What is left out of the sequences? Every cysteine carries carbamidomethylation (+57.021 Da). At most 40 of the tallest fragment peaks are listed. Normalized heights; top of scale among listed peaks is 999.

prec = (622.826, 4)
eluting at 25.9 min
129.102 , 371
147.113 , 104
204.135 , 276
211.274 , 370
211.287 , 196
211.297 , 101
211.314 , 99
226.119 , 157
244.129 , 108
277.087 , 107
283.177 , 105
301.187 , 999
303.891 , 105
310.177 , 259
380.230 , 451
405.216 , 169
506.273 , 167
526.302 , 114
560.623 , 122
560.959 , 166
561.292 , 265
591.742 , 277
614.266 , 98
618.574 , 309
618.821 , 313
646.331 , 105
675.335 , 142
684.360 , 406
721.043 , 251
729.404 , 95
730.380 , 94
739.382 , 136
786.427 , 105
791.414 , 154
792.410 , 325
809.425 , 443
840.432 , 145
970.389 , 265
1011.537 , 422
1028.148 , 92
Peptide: RPGKPEGSPSQGGNKPQGPPPHPGK
Match confidence: high
Theoretical neutral mass: 2487.2731 Da | Measured neutral mass: 2487.275 Da | Residues whose order the peaks leave open: R1-S8, P9-Q11, G12-N14, P16-Q17, P19-H22
Fragment annotation: 147.11 -> y1, 204.14 -> y2, 301.19 -> y3, 729.40 -> y7, 786.43 -> y8, 1011.54 -> y10, 506.27 -> y10(2+), 684.36 -> y14(2+), 840.43 -> y17(2+), 560.62 -> y17(3+), 809.43 -> b8, 405.22 -> b8(2+), 561.29 -> b11(2+), 675.34 -> b14(2+), 739.38 -> b15(2+), 129.10 -> y1-18, 283.18 -> y3-18, 618.82 -> y12-17(2+), 791.41 -> b8-18, 792.41 -> b8-17, 730.38 -> b15-18(2+), 618.57 -> precursor-17(4+), 226.12 -> int(PQ), 380.23 -> int(PGKP), 560.96 -> y17(3+)+i

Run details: The biological source of the sample is Homo sapiens. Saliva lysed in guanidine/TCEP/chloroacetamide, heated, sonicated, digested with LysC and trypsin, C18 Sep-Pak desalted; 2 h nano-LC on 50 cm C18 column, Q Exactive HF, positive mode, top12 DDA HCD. The sample: material: stimulated saliva; extract: LysC and trypsin digest; method: nano-LC C18 reversed phase, Q Exactive HF, top12 DDA HCD. Which fragmentation method? HCD.